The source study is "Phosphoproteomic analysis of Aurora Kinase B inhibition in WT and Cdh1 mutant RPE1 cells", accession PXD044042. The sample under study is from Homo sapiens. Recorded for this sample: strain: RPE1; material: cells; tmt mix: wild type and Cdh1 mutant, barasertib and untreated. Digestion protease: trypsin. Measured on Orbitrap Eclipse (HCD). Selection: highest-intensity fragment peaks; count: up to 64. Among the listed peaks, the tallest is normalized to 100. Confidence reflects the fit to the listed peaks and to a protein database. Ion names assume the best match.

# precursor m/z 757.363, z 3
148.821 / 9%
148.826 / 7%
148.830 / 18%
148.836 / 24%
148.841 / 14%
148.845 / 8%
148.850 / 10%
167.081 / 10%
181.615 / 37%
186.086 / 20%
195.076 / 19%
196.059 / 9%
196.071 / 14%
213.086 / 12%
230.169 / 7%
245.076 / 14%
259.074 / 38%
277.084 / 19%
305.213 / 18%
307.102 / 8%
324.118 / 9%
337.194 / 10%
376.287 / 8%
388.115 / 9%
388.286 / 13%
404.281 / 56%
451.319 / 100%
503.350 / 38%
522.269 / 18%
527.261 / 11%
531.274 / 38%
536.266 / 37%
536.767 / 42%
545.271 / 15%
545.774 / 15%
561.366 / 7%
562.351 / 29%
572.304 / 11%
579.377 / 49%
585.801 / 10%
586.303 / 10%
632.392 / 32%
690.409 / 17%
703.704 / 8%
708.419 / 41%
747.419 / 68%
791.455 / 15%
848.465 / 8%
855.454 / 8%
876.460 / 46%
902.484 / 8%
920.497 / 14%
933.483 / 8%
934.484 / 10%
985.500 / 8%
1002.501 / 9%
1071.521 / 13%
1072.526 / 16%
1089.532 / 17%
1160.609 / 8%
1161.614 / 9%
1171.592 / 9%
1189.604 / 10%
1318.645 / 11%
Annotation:
y1+ +K(tmtpro)	451.319
y2+ +Q	579.377
y3+ +E	708.419
y4+ +M(ox)	855.454
y7++ +SVE	585.801
b1+ +(tmtpro)-V	404.281
b2+ +V	503.350
b3+ +E	632.392
b4+ +D	747.419
b5+ +E	876.460
b6+ +G	933.483
y2-H2O+	561.366
y2-NH3+	562.351
y3-H2O+	690.409
y4-CH4SO+	791.455
y5-CH4SO+	920.497
b7-H3PO4+	1002.501
b8-H3PO4+	1089.532
a1+	376.287
a5+	848.465
ED internal	245.076
EM(ox)-H2O internal	259.074
EM(ox) internal	277.084
whole tag	305.213
y7++ M+1	586.303
Plausible peptides:
  (tmtpro)-VVEDEGS(ph)SVEM(ox)EQK(tmtpro) (confidence 70%)
  (tmtpro)-VVEDEGSS(ph)VEM(ox)EQK(tmtpro) (confidence 25%)
Same sequence; the site is what is uncertain.
Protein match: Coiled-coil domain-containing protein 82 (CCDC82, Q8N4S0)
Protein positions: 213-226
Neutral mass: 2269.067 Da